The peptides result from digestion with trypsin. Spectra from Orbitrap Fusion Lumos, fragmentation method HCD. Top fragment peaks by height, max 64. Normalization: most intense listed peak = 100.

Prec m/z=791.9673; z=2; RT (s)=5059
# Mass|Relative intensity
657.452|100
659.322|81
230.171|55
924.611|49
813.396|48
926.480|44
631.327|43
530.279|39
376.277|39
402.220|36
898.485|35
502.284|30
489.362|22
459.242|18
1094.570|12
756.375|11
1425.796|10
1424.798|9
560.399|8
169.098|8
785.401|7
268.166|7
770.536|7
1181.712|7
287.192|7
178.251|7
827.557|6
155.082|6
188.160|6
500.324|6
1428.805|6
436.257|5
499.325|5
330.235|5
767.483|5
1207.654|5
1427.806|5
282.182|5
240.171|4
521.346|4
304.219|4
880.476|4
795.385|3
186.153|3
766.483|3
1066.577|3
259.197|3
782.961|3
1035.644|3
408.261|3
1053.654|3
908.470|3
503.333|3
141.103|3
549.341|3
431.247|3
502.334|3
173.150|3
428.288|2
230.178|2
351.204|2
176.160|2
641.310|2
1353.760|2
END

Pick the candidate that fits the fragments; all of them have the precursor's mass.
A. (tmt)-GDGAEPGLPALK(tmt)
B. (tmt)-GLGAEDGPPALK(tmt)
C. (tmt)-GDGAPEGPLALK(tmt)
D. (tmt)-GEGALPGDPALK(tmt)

The peptide is (tmt)-GDGAEPGLPALK(tmt) (A).

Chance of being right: 0.99
Fragment ions: y4 = 657.452, b5 = 659.322, intact tag = 230.171, y7 = 924.611, b7 = 813.396, b8 = 926.480, a5 = 631.327, b4 = 530.279, y1 = 376.277, b2 = 402.220, a8 = 898.485, a4 = 502.284, y2 = 489.362, b3 = 459.242, b10 = 1094.570, b6 = 756.375, y3 = 560.399, internal PA = 169.098, a7 = 785.401, internal PGL = 268.166, y5 = 770.536, y10 = 1181.712, b1 = 287.192, y6 = 827.557, internal PG = 155.082, internal PGLPA = 436.257, b11 = 1207.654, internal LPA = 282.182, b7-H2O = 795.385, a10 = 1066.577, a1 = 259.197, precursor-H2O++ = 782.961, y8-H2O = 1035.644, y8 = 1053.654, b8-H2O = 908.470, internal PA-CO = 141.103, internal PGLPAL = 549.341, a3 = 431.247, b5-H2O = 641.310